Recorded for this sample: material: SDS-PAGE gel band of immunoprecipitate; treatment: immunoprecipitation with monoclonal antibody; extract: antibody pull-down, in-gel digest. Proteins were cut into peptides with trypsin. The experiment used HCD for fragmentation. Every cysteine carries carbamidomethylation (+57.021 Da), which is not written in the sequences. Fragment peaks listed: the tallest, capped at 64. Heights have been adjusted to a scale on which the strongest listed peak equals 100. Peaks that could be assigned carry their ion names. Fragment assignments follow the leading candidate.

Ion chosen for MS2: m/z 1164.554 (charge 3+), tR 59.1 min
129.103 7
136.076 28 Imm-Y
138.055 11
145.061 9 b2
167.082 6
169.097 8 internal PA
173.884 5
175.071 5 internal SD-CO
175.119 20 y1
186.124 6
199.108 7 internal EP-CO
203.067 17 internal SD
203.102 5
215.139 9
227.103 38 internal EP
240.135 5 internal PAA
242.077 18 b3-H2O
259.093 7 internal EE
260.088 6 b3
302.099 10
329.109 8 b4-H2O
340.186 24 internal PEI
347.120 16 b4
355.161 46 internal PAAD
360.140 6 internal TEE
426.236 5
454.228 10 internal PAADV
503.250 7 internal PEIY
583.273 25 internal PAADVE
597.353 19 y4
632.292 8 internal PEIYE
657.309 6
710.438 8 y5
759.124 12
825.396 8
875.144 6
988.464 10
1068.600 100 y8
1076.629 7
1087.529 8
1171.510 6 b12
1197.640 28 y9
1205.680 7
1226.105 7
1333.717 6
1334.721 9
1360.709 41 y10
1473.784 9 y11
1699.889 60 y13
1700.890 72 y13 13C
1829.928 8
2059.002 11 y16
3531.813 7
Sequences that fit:
  GSDSPAADVEIEYVTEEPEIYEPNFIFFKR [probable, 90%]
Chemical formula: C160H231N35O53 | Theoretical neutral mass: 3490.6456 Da | Intensity explained: 80% | Bond coverage: 13 of 29 | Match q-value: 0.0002 | Protein: Splicing factor 3B subunit 2 (SF3B2, Q13435) | Residues: 359-388 | Neutral mass: 3490.640 Da | Order not fixed by the main ion series: G1-S2, P5-E12, Y13-V14, T15-E17, P18-E19, P23-F25, F27-K29